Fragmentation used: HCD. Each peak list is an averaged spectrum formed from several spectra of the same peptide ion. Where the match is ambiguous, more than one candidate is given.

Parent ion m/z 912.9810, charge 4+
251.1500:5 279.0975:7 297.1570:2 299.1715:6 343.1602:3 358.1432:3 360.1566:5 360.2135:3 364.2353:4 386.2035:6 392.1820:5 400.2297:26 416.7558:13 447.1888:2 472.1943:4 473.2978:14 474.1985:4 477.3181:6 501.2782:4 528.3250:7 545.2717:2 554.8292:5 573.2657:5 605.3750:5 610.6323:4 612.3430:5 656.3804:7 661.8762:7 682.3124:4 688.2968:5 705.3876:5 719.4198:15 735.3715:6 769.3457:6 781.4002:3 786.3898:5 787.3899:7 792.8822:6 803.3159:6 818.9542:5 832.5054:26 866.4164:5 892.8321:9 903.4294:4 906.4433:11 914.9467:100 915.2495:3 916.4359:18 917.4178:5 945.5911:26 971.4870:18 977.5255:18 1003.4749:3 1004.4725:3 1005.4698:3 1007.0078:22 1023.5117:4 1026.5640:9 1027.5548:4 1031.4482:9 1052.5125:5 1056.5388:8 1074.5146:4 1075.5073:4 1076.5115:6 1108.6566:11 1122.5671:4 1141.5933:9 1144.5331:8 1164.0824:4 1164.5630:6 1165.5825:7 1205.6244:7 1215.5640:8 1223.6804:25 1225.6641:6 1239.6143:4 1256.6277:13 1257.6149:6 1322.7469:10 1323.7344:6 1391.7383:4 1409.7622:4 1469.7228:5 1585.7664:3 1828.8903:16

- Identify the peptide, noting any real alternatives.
  HLLIQNLLYDVSQVAIPFDNVDDEQIQKPQR, almost certain, 99%

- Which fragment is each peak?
  b2	251.1500
internal-YD	279.0975
internal-QVA	299.1715
internal-PFD	360.1566
b6^2	360.2135
b3	364.2353
internal-SQVA	386.2035
internal-LYD	392.1820
y3	400.2297
b7^2	416.7558
b8^2	473.2978
internal-PFDN	474.1985
b4	477.3181
y4	528.3250
b9^2	554.8292
internal-PFDNV	573.2657
b5	605.3750
b10^2	612.3430
y5	656.3804
b11^2	661.8762
internal-PFDNVD	688.2968
b12^2	705.3876
b6	719.4198
y12^2	735.3715
y13^2	792.8822
b14^2	818.9542
b7	832.5054
y14^2	866.4164
y15-NH3^2	906.4433
y15^2	914.9467
b8	945.5911
y16^2	971.4870
y17^2	1007.0078
y8	1026.5640
y8 iso1	1027.5548
y18^2	1056.5388
b9	1108.6566
y9	1141.5933
y20^2	1164.0824
b10	1223.6804
y10	1256.6277
y10 iso1	1257.6149
b11	1322.7469
b11 iso1	1323.7344
b12	1409.7622
y12	1469.7228
y15	1828.8903

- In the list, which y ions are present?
  y3, y4, y5, y8, y9, y10, y12, y13, y14, y15, y16, y17, y18 and y20.

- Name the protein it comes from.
  Magnesium-transporting ATPase, P-type 1 (mgtA, P0ABB8), residues 729 to 759.